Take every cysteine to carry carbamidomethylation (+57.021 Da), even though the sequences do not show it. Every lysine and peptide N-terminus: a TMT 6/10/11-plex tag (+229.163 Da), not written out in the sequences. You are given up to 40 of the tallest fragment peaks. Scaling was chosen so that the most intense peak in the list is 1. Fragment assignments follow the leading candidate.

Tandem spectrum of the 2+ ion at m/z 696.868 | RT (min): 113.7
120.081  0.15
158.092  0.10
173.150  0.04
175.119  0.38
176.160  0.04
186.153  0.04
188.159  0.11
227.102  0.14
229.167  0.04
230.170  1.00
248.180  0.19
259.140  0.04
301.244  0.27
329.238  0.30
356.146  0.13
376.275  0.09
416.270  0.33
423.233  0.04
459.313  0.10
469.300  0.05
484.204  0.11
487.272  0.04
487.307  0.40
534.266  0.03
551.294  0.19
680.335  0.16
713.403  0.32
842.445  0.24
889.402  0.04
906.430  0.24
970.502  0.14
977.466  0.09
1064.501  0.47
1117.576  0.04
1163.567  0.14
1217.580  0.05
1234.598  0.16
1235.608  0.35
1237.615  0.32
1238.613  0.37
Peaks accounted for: 230.170 whole tag, 1064.501 y9, 487.307 b3, 175.119 y1, 416.270 b2, 713.403 b5, 329.238 b1, 301.244 a1, 906.430 y7, 842.445 b6, 551.294 y4, 680.335 y5, 120.081 imm. F, 227.102 int(PE), 970.502 b7, 356.146 int(PEE), 484.204 int(PEEQ), 158.092 y1-NH3, 459.313 a3, 977.466 y8, 469.300 b3-H2O, 259.140 y2-NH3, 1117.576 b8, 423.233 y3, 889.402 y7-NH3, 534.266 y4-NH3
Candidates:
- VSAPEEQFTR (confidence 0.99)
Calculated monoisotopic mass: 1391.7248 Da | Matched intensity: 74% | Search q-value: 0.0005 | Source protein: Protein O-glucosyltransferase 2 (POGLUT2, Q6UW63) | Protein's organism: Homo sapiens | Precursor neutral mass: 1391.721 Da | Order taken from the database: P4-E5

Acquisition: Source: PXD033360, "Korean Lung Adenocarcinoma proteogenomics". The sample analysed here came from Homo sapiens. Experimental condition: material: lung tissue; clinical group: never-smoker lung adenocarcinoma without EGFR or ALK alteration; extract: tryptic peptides, high-pH reversed-phase fraction, global proteome; fraction: 23. Digestion enzyme: trypsin. Spectra were acquired by HCD fragmentation; the instrument was Q Exactive.